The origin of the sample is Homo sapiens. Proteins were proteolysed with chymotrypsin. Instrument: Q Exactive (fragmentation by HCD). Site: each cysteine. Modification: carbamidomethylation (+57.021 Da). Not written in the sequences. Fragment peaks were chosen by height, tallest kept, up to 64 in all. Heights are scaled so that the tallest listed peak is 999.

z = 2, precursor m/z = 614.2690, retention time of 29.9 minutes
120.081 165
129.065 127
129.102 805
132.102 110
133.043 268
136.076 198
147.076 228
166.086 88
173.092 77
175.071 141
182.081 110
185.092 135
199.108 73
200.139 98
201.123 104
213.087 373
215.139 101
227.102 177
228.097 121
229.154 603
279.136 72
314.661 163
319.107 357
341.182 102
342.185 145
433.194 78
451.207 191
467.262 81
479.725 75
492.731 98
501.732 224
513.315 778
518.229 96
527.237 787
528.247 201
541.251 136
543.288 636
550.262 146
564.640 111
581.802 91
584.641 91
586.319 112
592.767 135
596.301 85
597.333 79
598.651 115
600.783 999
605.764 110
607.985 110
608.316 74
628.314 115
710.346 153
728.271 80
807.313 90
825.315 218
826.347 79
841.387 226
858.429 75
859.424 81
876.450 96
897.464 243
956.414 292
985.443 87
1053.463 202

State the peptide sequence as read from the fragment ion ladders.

With a charge of 2+, the precursor at m/z 614.2690 amounts to 1226.523 Da as a neutral molecule.

From the C-terminus, the y series, with water plus one proton (19.018) as its origin:
y1 132.102: +113.084 = L/I
y2 229.154: +97.052 = P
y4 467.262: +238.108 = a gap that fits H + T (order open)
y5 596.301: +129.039 = E
y6 710.346: +114.045 = N
y7 841.387: +131.041 = M
y8 956.414: +115.027 = D
y9 1053.463: +97.049 = P
Delta mass, final y ion to intact peptide (MH+): 174.07 = a mass that would fit S + S

What the steps support is [gap 174.07]PDMNE[gap 238.108]PL; they leave the rest open. Read L as L or I.

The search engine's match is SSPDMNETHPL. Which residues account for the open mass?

SS accounts for the 174.07 gap (calc. 174.064).
TH accounts for the 238.108 gap (calc. 238.107).
The whole peptide comes to 1226.524 Da, against 1226.523 measured.

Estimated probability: 99%
Ion assignments: 132.10 is y1, 229.15 is y2, 467.26 is y4, 596.30 is y5, 710.35 is y6, 841.39 is y7, 956.41 is y8, 1053.46 is y9, 527.24 is y9(2+), 175.07 is b2, 518.23 is y9-18(2+), 147.08 is a2